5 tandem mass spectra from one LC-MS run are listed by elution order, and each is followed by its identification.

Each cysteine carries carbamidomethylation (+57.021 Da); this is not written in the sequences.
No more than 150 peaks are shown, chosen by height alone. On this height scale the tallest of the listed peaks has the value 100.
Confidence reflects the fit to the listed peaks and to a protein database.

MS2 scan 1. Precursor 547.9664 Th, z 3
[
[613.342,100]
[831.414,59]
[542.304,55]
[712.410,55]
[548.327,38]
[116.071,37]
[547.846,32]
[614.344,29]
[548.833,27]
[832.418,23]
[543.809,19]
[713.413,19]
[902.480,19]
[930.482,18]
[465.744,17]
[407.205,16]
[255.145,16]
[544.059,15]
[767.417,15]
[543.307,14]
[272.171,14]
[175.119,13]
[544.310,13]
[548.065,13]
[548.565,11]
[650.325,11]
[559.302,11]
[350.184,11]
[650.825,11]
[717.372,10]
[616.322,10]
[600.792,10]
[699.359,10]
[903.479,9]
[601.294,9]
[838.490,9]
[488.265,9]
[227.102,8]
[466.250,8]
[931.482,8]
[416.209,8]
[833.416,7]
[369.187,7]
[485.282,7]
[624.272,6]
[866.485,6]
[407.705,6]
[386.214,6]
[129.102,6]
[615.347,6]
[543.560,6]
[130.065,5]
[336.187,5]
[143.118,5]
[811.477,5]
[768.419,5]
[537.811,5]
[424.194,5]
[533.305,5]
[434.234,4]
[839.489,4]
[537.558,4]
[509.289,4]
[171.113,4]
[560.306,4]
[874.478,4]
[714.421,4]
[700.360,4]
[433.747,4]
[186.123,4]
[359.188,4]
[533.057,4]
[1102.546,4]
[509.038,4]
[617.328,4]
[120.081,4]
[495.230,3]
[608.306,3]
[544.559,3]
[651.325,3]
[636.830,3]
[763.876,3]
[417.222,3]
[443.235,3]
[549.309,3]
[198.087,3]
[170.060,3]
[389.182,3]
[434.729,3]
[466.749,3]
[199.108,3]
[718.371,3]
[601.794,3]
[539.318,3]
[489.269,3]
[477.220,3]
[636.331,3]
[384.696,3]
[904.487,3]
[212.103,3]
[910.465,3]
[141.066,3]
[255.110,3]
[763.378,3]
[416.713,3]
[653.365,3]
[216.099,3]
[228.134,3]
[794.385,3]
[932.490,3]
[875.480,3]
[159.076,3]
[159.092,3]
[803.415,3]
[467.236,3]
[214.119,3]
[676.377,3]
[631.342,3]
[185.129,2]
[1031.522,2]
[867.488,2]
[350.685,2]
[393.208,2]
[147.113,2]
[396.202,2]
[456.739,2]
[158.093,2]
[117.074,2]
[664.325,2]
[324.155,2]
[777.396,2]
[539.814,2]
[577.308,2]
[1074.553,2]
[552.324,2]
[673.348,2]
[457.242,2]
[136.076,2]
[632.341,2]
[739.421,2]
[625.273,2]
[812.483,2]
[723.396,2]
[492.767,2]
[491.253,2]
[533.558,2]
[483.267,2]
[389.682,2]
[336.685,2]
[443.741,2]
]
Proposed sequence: RM(ox)LAAGTNVVAGVNPR
Assignment confidence: secure, 99%
Peak labels: [(141.066, "internal-GT-H2O"), (143.118, "internal-VA-CO"), (158.093, "y1-NH3"), (159.076, "internal-GT"), (171.113, "internal-VA"), (175.119, "y1"), (185.129, "internal-LA"), (186.123, "internal-NV-CO"), (198.087, "internal-TN-H2O"), (212.103, "internal-NP"), (214.119, "internal-NV"), (216.099, "internal-TN"), (228.134, "internal-VAG"), (255.145, "y2-NH3"), (272.171, "y2"), (350.184, "b7-H2O 2+"), (350.685, "b7-H2O 2+ isotope"), (359.188, "b7 2+"), (369.187, "y3-NH3"), (386.214, "y3"), (407.205, "b8-H2O 2+"), (407.705, "b8-H2O 2+ isotope"), (416.209, "b8 2+"), (416.713, "b8 2+ isotope"), (456.739, "b9-H2O 2+"), (457.242, "b9-H2O 2+ isotope"), (465.744, "b9 2+"), (466.250, "b9 2+ isotope"), (466.749, "b9 2+ 2nd isotope"), (485.282, "y4"), (488.265, "b4"), (489.269, "b4 isotope"), (542.304, "y5"), (543.307, "y5 isotope"), (552.324, "b6-CH4SO"), (559.302, "b5"), (560.306, "b5 isotope"), (613.342, "y6"), (614.344, "y6 isotope"), (615.347, "y6 2nd isotope"), (616.322, "b6"), (617.328, "b6 isotope"), (699.359, "b7-H2O"), (700.360, "b7-H2O isotope"), (712.410, "y7"), (713.413, "y7 isotope"), (714.421, "y7 2nd isotope"), (717.372, "b7"), (718.371, "b7 isotope"), (767.417, "b8-CH4SO"), (768.419, "b8-CH4SO isotope"), (803.415, "a8"), (811.477, "y8"), (812.483, "y8 isotope"), (831.414, "b8"), (832.418, "b8 isotope"), (833.416, "b8 2nd isotope"), (866.485, "b9-CH4SO"), (867.488, "b9-CH4SO isotope"), (930.482, "b9"), (931.482, "b9 isotope"), (932.490, "b9 2nd isotope")]

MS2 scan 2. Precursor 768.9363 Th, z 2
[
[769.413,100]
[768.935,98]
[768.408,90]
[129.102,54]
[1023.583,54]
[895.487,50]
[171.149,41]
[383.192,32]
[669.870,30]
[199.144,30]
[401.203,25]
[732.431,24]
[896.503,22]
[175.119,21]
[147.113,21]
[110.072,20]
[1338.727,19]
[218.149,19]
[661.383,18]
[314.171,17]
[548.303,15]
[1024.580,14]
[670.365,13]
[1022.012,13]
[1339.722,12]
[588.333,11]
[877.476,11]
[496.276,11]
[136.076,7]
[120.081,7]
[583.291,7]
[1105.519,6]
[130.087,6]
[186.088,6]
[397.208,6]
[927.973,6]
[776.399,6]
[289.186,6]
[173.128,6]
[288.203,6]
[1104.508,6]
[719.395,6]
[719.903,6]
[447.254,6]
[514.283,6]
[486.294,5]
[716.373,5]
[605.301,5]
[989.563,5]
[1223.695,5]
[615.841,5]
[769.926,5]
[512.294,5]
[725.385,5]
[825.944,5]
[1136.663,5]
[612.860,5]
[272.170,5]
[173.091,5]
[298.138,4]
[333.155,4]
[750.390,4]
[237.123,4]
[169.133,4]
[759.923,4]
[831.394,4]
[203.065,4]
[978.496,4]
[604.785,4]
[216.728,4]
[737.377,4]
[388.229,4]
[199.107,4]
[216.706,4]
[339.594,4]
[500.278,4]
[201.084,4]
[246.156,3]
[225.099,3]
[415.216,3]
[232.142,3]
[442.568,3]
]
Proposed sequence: VVDSIKYALTGTAAK
Assignment confidence: secure, 99%
Peak labels: [(129.102, "y1-H2O"), (130.087, "y1-NH3"), (136.076, "immonium Y"), (147.113, "y1"), (171.149, "a2"), (173.091, "internal-TA"), (199.144, "b2"), (203.065, "internal-DS"), (218.149, "y2"), (289.186, "y3"), (314.171, "b3"), (383.192, "b4-H2O"), (401.203, "b4"), (415.216, "internal-VDSI"), (447.254, "y5"), (486.294, "a5"), (496.276, "b5-H2O"), (512.294, "y10 2+"), (514.283, "b5"), (548.303, "y6"), (615.841, "b12-H2O 2+"), (661.383, "y7"), (669.870, "y13 2+"), (719.395, "y14 2+"), (719.903, "y14 2+ isotope"), (732.431, "y8"), (759.923, "prec-H2O 2+"), (768.935, "prec 2+"), (877.476, "y9-H2O"), (895.487, "y9"), (989.563, "b9"), (1023.583, "y10"), (1024.580, "y10 isotope"), (1136.663, "y11"), (1223.695, "y12"), (1338.727, "y13"), (1339.722, "y13 isotope")]

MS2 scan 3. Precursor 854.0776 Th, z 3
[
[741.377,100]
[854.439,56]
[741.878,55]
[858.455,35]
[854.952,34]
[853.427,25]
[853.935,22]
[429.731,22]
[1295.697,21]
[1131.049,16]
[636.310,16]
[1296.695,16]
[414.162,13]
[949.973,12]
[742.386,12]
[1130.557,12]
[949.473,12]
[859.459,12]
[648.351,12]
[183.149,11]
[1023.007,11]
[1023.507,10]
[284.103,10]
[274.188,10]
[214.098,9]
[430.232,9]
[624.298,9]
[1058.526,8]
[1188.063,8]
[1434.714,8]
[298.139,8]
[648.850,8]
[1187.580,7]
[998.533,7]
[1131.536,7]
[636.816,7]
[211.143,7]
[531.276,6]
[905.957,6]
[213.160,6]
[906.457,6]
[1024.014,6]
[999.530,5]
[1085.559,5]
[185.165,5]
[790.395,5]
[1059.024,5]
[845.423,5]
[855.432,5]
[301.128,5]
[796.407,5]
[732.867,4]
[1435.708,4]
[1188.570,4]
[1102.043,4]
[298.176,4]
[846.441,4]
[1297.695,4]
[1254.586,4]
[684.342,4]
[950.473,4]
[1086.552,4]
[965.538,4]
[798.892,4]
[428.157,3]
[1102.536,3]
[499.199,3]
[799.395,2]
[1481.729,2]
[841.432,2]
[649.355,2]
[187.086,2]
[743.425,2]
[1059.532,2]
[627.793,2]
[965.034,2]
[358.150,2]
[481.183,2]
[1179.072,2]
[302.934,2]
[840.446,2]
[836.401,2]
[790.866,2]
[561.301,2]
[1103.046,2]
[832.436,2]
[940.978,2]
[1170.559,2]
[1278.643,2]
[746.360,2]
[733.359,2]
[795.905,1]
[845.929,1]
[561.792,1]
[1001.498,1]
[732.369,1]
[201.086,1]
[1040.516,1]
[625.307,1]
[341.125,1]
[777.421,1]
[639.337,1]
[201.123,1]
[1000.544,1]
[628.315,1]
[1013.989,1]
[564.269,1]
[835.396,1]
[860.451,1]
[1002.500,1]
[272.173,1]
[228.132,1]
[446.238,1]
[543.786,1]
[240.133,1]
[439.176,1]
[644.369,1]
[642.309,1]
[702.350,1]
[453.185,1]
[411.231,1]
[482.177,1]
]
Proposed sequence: WNGSAFSTLDPIPSNDPNATGSRR
Assignment confidence: probable, 90%
Peak labels: [(183.149, "internal-PI-CO"), (211.143, "internal-PI"), (284.103, "b2-NH3"), (298.176, "internal-IPS"), (301.128, "b2"), (341.125, "b3-NH3"), (358.150, "b3"), (414.162, "internal-PSND"), (428.157, "b4-NH3"), (429.731, "y8 2+"), (430.232, "y8 2+ isotope"), (499.199, "b5-NH3"), (624.298, "internal-PIPSND"), (625.307, "internal-PIPSND isotope"), (627.793, "y12-NH3 2+"), (636.310, "y12 2+"), (636.816, "y12 2+ isotope"), (684.342, "y13-NH3 2+"), (732.369, "y14-H2O 2+"), (732.867, "y14-NH3 2+"), (741.377, "y14 2+"), (741.878, "y14 2+ isotope"), (742.386, "y14 2+ 2nd isotope"), (798.892, "y15 2+"), (799.395, "y15 2+ isotope"), (840.446, "y8-H2O"), (841.432, "y8-NH3"), (858.455, "y8"), (859.459, "y8 isotope"), (905.957, "y17 2+"), (906.457, "y17 2+ isotope"), (949.473, "y18 2+"), (949.973, "y18 2+ isotope"), (950.473, "y18 2+ 2nd isotope"), (1023.007, "y19 2+"), (1023.507, "y19 2+ isotope"), (1024.014, "y19 2+ 2nd isotope"), (1058.526, "y20 2+"), (1059.024, "y20 2+ isotope"), (1059.532, "y20 2+ 2nd isotope"), (1102.043, "y21 2+"), (1102.536, "y21 2+ isotope"), (1103.046, "y21 2+ 2nd isotope"), (1130.557, "y22 2+"), (1131.049, "y22 2+ isotope"), (1179.072, "y23-NH3 2+"), (1187.580, "y23 2+"), (1254.586, "y12-NH3")]
Probably co-isolated: AEPIPLSPQEEQLVR/2 at m/z 853.46, with b2 201.086, y2 274.188, b3 298.139, y5 644.369, y8 998.533, y9 1085.559, y11 1295.697

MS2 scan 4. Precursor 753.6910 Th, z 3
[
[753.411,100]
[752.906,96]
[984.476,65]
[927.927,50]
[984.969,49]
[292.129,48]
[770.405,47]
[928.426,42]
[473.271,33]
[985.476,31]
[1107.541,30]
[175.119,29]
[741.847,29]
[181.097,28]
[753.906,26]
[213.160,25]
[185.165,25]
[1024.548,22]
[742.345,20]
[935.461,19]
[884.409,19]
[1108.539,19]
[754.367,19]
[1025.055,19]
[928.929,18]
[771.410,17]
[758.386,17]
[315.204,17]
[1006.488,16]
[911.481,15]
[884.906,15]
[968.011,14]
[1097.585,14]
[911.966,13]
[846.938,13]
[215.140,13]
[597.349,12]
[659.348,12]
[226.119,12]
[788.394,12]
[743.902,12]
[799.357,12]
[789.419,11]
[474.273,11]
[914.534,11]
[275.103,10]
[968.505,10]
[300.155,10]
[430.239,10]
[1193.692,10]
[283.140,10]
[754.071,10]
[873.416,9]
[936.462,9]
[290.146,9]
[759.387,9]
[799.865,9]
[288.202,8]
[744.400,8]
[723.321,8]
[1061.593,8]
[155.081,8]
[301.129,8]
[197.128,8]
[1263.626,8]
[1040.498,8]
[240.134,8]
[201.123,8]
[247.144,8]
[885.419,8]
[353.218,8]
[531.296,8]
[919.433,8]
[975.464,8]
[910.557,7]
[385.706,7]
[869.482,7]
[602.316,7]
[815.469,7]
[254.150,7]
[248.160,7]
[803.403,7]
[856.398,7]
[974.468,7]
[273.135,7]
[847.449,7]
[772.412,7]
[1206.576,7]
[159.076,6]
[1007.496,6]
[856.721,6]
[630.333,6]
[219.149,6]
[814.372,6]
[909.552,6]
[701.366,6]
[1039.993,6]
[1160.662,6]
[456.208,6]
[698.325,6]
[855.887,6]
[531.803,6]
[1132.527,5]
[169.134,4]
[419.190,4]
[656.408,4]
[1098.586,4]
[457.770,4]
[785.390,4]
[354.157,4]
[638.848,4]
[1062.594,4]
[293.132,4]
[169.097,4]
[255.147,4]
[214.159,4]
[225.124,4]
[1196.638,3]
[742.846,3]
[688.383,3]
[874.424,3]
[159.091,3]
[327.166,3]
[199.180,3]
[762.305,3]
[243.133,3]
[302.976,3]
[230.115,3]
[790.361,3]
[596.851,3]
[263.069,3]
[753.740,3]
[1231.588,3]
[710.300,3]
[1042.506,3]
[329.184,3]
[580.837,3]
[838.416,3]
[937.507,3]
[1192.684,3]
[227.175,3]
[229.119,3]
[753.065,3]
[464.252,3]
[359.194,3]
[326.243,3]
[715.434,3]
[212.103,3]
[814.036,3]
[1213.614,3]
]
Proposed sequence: YQISGLDSTAGTFDLRDEDR
Assignment confidence: secure, 99%
Peak labels: [(175.119, "y1"), (212.103, "internal-TAG-H2O"), (230.115, "internal-TAG"), (275.103, "b2-NH3"), (290.146, "y2"), (292.129, "b2"), (293.132, "b2 isotope"), (329.184, "internal-QIS"), (419.190, "y3"), (698.325, "y12 2+"), (741.847, "y13 2+"), (742.345, "y13 2+ isotope"), (742.846, "y13 2+ 2nd isotope"), (785.390, "y6-H2O"), (790.361, "y14-H2O 2+"), (799.357, "y14 2+"), (799.865, "y14 2+ isotope"), (803.403, "y6"), (855.887, "y15 2+"), (884.409, "y16 2+"), (884.906, "y16 2+ isotope"), (927.927, "y17 2+"), (928.426, "y17 2+ isotope"), (928.929, "y17 2+ 2nd isotope"), (975.464, "y18-H2O 2+"), (984.476, "y18 2+"), (984.969, "y18 2+ isotope"), (985.476, "y18 2+ 2nd isotope"), (1039.993, "y19-NH3 2+"), (1040.498, "y19-NH3 2+ isotope")]
Probably co-isolated: DKKLTSAAVFVIDVPAASEPAK/3 at m/z 753.09, with y3 315.204, y6 602.316, y8 770.405, b9 914.534, b10 1061.593, y11 1097.585, b11 1160.662

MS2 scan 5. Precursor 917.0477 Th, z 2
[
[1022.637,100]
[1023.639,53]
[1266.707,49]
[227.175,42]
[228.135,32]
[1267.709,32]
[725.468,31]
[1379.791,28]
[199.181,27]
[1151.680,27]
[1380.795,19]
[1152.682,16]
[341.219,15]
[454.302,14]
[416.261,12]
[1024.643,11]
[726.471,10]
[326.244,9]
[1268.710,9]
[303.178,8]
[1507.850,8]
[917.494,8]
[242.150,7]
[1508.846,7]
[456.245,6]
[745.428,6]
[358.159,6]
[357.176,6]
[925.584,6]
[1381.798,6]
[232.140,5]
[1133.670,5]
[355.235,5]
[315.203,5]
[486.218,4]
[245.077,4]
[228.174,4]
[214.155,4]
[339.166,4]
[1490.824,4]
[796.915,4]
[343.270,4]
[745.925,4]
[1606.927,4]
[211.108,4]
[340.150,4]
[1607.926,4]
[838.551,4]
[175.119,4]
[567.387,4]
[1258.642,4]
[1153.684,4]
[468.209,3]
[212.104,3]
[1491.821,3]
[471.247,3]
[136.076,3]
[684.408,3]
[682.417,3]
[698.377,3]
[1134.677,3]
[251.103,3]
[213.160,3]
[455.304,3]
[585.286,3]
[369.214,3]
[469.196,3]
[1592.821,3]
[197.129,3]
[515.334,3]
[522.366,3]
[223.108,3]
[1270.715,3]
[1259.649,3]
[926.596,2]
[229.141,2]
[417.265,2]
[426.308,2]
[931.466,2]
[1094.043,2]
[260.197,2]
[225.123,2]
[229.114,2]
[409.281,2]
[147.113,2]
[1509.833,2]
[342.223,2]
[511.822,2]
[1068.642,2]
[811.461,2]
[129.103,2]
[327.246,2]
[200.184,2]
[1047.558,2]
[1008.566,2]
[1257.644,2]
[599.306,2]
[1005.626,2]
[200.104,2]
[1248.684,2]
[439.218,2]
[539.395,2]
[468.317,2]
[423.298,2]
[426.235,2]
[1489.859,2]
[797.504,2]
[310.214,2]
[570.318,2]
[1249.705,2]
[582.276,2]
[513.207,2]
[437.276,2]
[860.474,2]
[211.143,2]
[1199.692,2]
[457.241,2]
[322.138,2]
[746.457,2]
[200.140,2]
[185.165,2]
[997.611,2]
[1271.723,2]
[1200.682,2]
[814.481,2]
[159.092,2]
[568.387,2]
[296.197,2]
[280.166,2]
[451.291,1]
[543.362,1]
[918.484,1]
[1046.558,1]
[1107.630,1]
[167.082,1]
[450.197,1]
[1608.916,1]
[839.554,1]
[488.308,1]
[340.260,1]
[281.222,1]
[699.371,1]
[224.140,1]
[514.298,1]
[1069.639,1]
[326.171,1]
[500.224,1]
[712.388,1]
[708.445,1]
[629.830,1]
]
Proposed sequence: LIVQLDEPSLPLVLAGR
Assignment confidence: secure, 99%
Peak labels: [(175.119, "y1"), (185.165, "internal-IV-CO"), (199.181, "a2"), (200.140, "internal-VQ-CO"), (200.184, "a2 isotope"), (211.143, "internal-LP"), (213.160, "internal-IV"), (214.155, "internal-QL-CO"), (227.175, "b2"), (228.135, "internal-VQ"), (232.140, "y2"), (242.150, "internal-QL"), (245.077, "internal-DE"), (303.178, "y3"), (310.214, "internal-PLV"), (326.244, "b3"), (327.246, "b3 isotope"), (340.150, "internal-LDE-H2O"), (341.219, "internal-IVQ"), (342.223, "internal-IVQ isotope"), (357.176, "internal-QLD"), (358.159, "internal-LDE"), (416.261, "y4"), (417.265, "y4 isotope"), (423.298, "internal-LPLV"), (426.308, "a4"), (437.276, "b4-NH3"), (454.302, "b4"), (455.304, "b4 isotope"), (456.245, "internal-VQLD"), (486.218, "internal-QLDE"), (511.822, "y10 2+"), (515.334, "y5"), (539.395, "a5"), (567.387, "b5"), (568.387, "b5 isotope"), (682.417, "b6"), (708.445, "y7-NH3"), (725.468, "y7"), (726.471, "y7 isotope"), (745.428, "y14-H2O 2+"), (745.925, "y14-H2O 2+ isotope"), (811.461, "b7"), (838.551, "y8"), (839.554, "y8 isotope"), (925.584, "y9"), (1022.637, "y10"), (1023.639, "y10 isotope"), (1024.643, "y10 2nd isotope"), (1133.670, "y11-H2O"), (1134.677, "y11-H2O isotope"), (1151.680, "y11"), (1152.682, "y11 isotope"), (1153.684, "y11 2nd isotope"), (1266.707, "y12"), (1267.709, "y12 isotope"), (1268.710, "y12 2nd isotope"), (1379.791, "y13"), (1380.795, "y13 isotope"), (1381.798, "y13 2nd isotope"), (1490.824, "y14-NH3"), (1491.821, "y14-NH3 isotope"), (1507.850, "y14"), (1508.846, "y14 isotope"), (1606.927, "y15"), (1607.926, "y15 isotope"), (1608.916, "y15 2nd isotope")]
Probably co-isolated: EGYSVVEEQINLGAPNWDSAVLDLK/3 at m/z 916.12, with y1 147.113, y2 260.197, y4 488.308, y8 860.474, y9 1046.558, y11 1257.644

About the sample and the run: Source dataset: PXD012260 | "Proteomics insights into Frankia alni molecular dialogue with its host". Species sampled: Frankia alni ACN14a. Conditions of this sample: strain: ACN14a. The proteins underwent trypsin digestion. Spectrometer: Q Exactive.